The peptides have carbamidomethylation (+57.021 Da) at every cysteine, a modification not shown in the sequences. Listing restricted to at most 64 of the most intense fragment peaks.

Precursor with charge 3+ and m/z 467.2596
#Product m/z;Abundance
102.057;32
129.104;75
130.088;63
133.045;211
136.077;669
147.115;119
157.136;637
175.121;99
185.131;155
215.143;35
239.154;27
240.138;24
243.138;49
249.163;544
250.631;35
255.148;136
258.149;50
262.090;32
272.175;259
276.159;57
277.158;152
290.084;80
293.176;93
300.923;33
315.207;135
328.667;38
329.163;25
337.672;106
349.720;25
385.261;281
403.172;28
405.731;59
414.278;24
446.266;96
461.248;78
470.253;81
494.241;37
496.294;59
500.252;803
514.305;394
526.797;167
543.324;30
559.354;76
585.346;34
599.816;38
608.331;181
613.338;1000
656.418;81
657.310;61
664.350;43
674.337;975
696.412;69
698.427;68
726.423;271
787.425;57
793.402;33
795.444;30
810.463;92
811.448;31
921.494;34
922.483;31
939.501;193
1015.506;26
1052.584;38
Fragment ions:
y1 175.121
y2 272.175
y3 385.261
y4 514.305
y5 674.337
y5(2+) 337.672
y6 787.425
b4 500.252
b4(2+) 250.631
b5 613.338
b6 726.423
b8 1015.506
y2-NH3 255.148
y4-H2O 496.294
y5-NH3 657.310
y5-H2O(2+) 328.667
y5-NH3(2+) 329.163
b2-NH3 239.154
a5 585.346
a6 698.427
internal EL-CO 215.143
internal EL 243.138
internal CE-CO 262.090
internal CE 290.084
internal ICE 403.172
immonium E 102.057
immonium C(cam) 133.045
Peptide: VREDIICELPR
Confidence in the match: 0.90
Mods: only the fixed ones
Theoretical neutral mass: 1398.7289 Da
Mass error: +20.0 ppm
Explained intensity: 54%
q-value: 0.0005
Protein match: Ribosomal RNA small subunit methyltransferase G (rsmG, A0A2R8A419)
Position in protein: 196-206
Taxon: Carnobacterium divergens
Apparently also in the isolation window: ALYIENHLGIEK, 3+, precursor 467.26. Ions: y1 147.115, b2 185.131, y2 276.159, y4 446.266, y5 559.354, y6 696.412, y7 810.463, y8 939.501, y9 1052.584

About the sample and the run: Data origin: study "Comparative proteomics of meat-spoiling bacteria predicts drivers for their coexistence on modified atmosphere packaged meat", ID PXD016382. Experimental condition: material: bacterial cells; medium: meat simulation medium; time: exponential growth phase. The peptides result from digestion with trypsin. Fragmentation by HCD; spectra measured on Q Exactive HF-X.